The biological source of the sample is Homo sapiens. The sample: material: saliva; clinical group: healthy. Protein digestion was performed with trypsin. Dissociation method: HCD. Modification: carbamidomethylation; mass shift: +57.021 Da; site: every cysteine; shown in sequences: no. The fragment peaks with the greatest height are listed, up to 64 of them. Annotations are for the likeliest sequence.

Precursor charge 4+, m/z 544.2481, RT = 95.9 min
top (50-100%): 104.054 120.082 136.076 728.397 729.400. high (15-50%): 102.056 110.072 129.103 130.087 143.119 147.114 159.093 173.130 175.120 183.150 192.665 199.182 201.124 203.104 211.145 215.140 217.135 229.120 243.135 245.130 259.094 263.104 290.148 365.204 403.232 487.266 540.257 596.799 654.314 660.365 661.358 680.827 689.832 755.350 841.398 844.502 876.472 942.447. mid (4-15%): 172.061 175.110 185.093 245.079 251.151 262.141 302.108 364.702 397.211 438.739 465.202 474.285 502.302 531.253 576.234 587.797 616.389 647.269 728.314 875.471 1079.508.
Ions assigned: 102.056 -> immonium E | 104.054 -> immonium M | 110.072 -> immonium H | 120.082 -> immonium F | 129.103 -> y1-H2O | 130.087 -> y1-NH3 | 136.076 -> immonium Y | 147.114 -> y1 | 173.130 -> int. LS-CO | 175.110 -> a2 | 185.093 -> b2-H2O | 201.124 -> int. LS | 203.104 -> b2 | 215.140 -> int. TL | 229.120 -> int. DL | 245.079 -> int. DE | 251.151 -> int. LH | 263.104 -> int. FD | 397.211 -> y3 | 465.202 -> b4 | 531.253 -> y9-H2O++ | 540.257 -> y9++ | 576.234 -> b5-H2O | 587.797 -> y10-H2O++ | 596.799 -> y10++ | 647.269 -> b6-H2O | 654.314 -> y11++ | 680.827 -> y12-H2O++ | 689.832 -> y12++ | 728.314 -> y6 | 755.350 -> y13++ | 841.398 -> y7 | 942.447 -> y8 | 1079.508 -> y9
Suggested sequence: TTFDEAMADLHTLSEDSYK (near certain)
Modified residues: none | Mass error: +5.1 ppm | Intensity explained: 54% | Bonds covered: 12 of 18 | Protein match: 14-3-3 protein sigma (SFN, P31947) | Taxon: Homo sapiens | Precursor neutral mass: 2172.963 Da | Stretches of unproven order: F3-D4, E5-A6, S14-D16, S17-Y18